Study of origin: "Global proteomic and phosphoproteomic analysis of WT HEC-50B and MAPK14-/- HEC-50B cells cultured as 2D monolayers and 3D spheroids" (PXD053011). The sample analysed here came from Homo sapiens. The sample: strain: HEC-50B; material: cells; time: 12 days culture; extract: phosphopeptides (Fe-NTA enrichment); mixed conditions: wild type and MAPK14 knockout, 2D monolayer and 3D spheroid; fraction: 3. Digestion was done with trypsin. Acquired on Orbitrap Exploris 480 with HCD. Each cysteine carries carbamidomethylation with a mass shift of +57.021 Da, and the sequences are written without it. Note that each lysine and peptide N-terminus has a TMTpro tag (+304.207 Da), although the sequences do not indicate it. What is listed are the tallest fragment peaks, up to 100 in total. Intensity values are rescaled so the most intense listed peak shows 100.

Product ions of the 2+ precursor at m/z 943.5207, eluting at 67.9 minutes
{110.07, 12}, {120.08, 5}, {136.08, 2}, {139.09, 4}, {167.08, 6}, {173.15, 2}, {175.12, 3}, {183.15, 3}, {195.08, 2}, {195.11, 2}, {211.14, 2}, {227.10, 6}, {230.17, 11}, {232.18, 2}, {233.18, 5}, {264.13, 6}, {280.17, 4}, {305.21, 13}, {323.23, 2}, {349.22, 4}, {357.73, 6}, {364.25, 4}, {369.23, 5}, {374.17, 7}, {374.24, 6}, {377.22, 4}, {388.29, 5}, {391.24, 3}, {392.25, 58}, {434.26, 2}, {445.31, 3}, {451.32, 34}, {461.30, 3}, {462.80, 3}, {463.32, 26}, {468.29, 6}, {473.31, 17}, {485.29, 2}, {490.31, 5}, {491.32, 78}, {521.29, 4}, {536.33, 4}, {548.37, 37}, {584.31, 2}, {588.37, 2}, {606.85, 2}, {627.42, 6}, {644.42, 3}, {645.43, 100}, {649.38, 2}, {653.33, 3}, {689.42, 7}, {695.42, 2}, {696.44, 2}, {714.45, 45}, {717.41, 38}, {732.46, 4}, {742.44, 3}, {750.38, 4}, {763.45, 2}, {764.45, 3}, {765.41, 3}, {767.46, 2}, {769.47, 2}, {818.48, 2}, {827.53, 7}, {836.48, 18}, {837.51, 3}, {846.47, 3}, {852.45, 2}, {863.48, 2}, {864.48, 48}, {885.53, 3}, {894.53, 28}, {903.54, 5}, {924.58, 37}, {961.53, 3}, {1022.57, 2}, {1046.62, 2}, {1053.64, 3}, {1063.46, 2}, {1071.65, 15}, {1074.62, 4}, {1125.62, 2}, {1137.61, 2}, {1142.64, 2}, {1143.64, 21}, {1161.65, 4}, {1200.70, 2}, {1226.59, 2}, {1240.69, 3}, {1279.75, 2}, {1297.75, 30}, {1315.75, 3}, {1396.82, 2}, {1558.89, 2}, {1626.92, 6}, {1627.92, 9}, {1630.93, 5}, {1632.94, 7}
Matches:
1. SVPEFPLS(ph)PPK (prob. 0.99)
Elemental formula: C73[13C]14H139N14[15N]4O25P | Theoretical neutral mass: 1885.0247 Da | Mass error: +1.1 ppm | Bond coverage: 10 of 10 | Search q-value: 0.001 | Termini: one end was not made by the enzyme | Residues the ladder does not order: none
Ions assigned: {"Imm-F": 120.08, "PL-CO internal": 183.15, "PP internal": 195.11, "PL internal": 211.14, "PE internal": 227.10, "tag ion": 305.21, "a_1+": 364.25, "PEF internal": 374.17, "b_1+": 392.25, "y_1+": 451.32, "y_6-H3PO4++": 462.80, "a_2+": 463.32, "b_2-H2O+": 473.31, "b_2+": 491.32, "y_7-H3PO4++": 536.33, "y_2+": 548.37, "b_3+": 588.37, "y_3-H2O+": 627.42, "y_3+": 645.43, "y_9-H3PO4++": 649.38, "a_4+": 689.42, "y_4-H3PO4+": 714.45, "b_4+": 717.41, "y_5-H3PO4+": 827.53, "a_5+": 836.48, "b_5-H2O+": 846.47, "b_5+": 864.48, "parent-H3PO4++": 894.53, "y_6-H3PO4+": 924.58, "b_6+": 961.53, "y_6+": 1022.57, "a_7+": 1046.62, "y_7-H3PO4+": 1071.65, "b_7+": 1074.62, "b_8-H3PO4+": 1143.64, "y_8-H3PO4+": 1200.70, "b_9-H3PO4+": 1240.69, "y_9-H3PO4+": 1297.75, "y_10-H3PO4+": 1396.82}